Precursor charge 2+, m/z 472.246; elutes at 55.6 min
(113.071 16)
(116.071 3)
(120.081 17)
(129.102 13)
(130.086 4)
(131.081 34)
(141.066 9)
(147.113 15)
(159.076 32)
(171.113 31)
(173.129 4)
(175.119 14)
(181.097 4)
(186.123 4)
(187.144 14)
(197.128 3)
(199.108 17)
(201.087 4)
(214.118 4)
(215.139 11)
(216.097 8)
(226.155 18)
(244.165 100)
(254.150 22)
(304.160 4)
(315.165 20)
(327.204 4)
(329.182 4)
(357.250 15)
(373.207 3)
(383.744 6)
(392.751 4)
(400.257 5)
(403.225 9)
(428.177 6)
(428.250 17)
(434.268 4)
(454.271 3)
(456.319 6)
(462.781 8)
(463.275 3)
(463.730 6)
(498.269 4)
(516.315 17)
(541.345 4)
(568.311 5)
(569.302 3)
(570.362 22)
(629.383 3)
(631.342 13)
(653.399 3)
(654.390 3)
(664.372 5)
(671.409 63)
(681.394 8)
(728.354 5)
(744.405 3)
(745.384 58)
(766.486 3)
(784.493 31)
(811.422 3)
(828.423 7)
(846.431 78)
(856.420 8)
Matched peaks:
y1 +R	175.119
y4 +DLL	516.315
y5 +D	631.342
b2 +TN	216.097
b4 +PD	428.177
precursor-NH3(2+)	463.730
Assignment: TNPDDLLR [0.75]
Observed mass: 942.477 Da
Another precursor seems to contribute: GTLTNVLPK (2+, m/z 471.78): y1 147.113, b2 159.076, y2 244.165, y3 357.250, b4 373.207, y4 456.319, y5 570.362, y6 671.409, y7 784.493

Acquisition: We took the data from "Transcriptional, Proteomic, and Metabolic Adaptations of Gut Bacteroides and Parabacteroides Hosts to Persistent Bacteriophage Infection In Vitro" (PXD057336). enzyme=trypsin. The mass spectrometer used was Orbitrap Exploris 480, with HCD as the fragmentation method.